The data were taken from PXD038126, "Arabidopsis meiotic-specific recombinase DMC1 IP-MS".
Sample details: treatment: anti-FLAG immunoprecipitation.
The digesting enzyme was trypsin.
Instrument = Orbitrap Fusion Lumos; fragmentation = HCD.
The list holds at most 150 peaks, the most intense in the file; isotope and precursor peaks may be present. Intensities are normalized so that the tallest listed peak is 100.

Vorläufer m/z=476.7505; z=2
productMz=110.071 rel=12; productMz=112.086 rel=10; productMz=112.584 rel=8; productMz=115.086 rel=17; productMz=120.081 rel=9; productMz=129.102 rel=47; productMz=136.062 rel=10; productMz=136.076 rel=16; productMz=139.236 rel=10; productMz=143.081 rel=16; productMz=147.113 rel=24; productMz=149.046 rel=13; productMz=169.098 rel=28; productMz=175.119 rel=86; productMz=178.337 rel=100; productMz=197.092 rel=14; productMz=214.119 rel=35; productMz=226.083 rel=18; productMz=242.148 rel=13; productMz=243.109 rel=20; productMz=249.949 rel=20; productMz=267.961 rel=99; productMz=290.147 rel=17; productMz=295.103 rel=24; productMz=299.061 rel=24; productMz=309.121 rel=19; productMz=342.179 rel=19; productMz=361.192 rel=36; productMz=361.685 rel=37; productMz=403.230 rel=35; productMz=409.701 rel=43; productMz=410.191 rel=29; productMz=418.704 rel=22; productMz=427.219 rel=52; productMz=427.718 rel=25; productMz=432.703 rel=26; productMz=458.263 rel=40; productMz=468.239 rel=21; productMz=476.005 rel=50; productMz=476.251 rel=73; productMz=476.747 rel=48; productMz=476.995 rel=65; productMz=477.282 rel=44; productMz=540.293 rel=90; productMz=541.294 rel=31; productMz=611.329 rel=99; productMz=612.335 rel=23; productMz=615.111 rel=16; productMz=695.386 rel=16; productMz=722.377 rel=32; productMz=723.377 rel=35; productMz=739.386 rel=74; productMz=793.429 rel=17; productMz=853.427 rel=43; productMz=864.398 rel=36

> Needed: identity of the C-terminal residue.
Arginine (R)

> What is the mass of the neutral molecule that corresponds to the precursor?
951.486 Da; that is (m/z − 1.00728) times 2.

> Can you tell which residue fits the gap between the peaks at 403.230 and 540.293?
Taking the difference yields 137.063, in agreement with histidine (H), residue mass 137.059.

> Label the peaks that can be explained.
175.119  y1 +R
290.147  y2 +D
403.230  y3 +L
540.293  y4 +H
611.329  y5 +A
739.386  y6 +Q
853.427  y7 +N
427.219  y7(2+)
214.119  b2 +VN
342.179  b3 +Q
361.192  y6-18(2+)
361.685  y6-17(2+)
418.704  y7-17(2+)
197.092  b2-17
468.239  precursor-17(2+)
243.109  int. NQ
110.071  imm H
112.086  imm R-17
427.718  y7(2+) isotope
541.294  y4 isotope
612.335  y5 isotope

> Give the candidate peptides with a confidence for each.
VNQAHLDR
Conf.: 0.99

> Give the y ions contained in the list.
y1, y2, y3, y4, y5, y6 and y7.

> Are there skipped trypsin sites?
The peptide contains none.

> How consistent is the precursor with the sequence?
With a calculated m/z of 476.7516, the error comes to -2.3 ppm.

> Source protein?
Probable mitochondrial-processing peptidase subunit alpha-1, mitochondrial (MPPalpha1, Q9ZU25), residues 411 to 418 (not unique: other genes encoding it, 2).